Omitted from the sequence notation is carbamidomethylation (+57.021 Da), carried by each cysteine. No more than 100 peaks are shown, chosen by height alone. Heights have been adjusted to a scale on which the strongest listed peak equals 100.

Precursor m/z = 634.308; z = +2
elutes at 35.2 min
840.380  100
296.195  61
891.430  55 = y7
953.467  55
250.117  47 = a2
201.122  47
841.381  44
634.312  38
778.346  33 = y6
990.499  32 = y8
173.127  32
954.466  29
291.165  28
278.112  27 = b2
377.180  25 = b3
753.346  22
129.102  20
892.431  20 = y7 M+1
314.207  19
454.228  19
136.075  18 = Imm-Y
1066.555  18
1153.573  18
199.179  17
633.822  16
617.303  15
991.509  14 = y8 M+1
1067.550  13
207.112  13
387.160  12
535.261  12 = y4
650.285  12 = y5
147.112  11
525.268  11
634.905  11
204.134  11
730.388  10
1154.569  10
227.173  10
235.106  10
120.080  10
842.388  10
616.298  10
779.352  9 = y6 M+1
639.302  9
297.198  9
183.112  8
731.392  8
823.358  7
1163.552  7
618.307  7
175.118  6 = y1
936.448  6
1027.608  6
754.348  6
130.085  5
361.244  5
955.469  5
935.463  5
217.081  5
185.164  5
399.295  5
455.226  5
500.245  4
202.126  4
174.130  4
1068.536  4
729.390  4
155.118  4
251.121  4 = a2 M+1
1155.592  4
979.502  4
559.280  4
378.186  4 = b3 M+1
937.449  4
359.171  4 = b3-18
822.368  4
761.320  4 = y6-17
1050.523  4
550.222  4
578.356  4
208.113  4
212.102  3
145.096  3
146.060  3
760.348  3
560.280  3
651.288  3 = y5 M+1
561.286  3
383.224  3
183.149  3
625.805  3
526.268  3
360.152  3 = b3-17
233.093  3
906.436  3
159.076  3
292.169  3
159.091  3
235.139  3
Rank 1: NYVIQDLCSR
Probability correct: 99%
Not ruled out: none found
PTMs: only the fixed ones; Calculated mass: 1266.6027 Da; Intensity explained: 25%; Cleavages seen: 6 of 9; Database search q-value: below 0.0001; Source protein: DUF3402 domain-containing protein (farl-11, A0A1D3PCL0); Order not shown by the fragments: N1-Y2, L7-S9

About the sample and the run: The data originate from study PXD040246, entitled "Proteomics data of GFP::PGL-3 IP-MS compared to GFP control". Sampled organism(s): Caenorhabditis elegans. Recorded for this sample: material: embryos; treatment: heat stress (26 °C); extract: GFP-Trap immunoprecipitation. Proteins were subjected to digestion with trypsin. Data were collected with HCD fragmentation on Orbitrap Exploris 480.